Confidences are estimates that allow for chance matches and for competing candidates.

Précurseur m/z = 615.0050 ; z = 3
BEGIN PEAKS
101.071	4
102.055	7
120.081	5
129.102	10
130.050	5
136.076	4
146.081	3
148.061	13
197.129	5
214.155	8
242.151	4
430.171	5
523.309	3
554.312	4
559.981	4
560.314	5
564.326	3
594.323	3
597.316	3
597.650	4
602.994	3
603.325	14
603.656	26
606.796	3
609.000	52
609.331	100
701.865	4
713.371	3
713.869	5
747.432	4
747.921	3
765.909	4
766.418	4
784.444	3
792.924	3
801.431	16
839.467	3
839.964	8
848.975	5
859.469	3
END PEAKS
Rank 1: QLAKELTAEKRLEGQE
Estimated confidence: strong, 90%
Calculated mass: 1841.9847 Da; Mass error: +4.6 ppm; Bonds covered: 5 of 15; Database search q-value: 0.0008; Source protein: Chromogranin-A (CHGA, P10645); Residues: 347-362; Observed mass: 1841.993 Da
Annotated peaks:
  101.071 a1
  102.055 imm E
  130.050 y1-H2O
  148.061 y1
  214.155 a2
  242.151 b2
  609.000 prec-H2O^3
  609.331 prec-NH3^3
  701.865 y12^2
  747.432 b13-NH3^2
  765.909 y13^2
  792.924 y14-NH3^2
  801.431 y14^2
  839.467 b15-H2O^2
  839.964 b15-NH3^2
  848.975 y15-H2O^2
  859.469 y7

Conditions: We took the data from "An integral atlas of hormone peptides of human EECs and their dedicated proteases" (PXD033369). Species: Homo sapiens. Experimental condition: genotype: wild type. No enzymatic digestion preceded the measurement of these peptides. Measured on Orbitrap Exploris 480.